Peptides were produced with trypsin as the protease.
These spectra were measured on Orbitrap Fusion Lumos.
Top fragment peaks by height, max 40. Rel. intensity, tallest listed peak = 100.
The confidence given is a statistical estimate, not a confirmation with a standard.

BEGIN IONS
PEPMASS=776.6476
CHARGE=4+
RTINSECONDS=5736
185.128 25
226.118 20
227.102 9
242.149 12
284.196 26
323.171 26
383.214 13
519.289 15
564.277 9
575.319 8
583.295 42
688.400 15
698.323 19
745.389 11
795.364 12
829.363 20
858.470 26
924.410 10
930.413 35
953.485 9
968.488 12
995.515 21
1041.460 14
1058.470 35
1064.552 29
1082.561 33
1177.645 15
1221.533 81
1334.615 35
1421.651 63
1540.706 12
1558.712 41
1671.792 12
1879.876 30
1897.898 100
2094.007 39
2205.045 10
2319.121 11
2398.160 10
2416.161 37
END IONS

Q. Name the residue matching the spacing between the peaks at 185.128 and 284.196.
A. Subtraction gives 99.068, which matches the residue mass of valine (V) (99.068).

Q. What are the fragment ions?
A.
383.214 y3
583.295 y5
698.323 y6
829.363 y7
930.413 y8
1058.470 y9
1221.533 y10
1334.615 y11
1421.651 y12
1558.712 y13
1671.792 y14
1897.898 y16
2094.007 y18
2319.121 y20
2416.161 y21
185.128 b2
284.196 b3
688.400 b6
953.485 b25+++
1540.706 y13-H2O
1879.876 y16-H2O
2205.045 y19-NH3
2398.160 y21-H2O
226.118 PQ internal
227.102 PE internal
242.149 IQ internal
323.171 PPQ internal
564.277 PELHS internal

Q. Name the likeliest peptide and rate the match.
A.
* LAVIQYPPQPVPELHSIYQTMDAEHAR (0.99)

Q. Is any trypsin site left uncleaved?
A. None.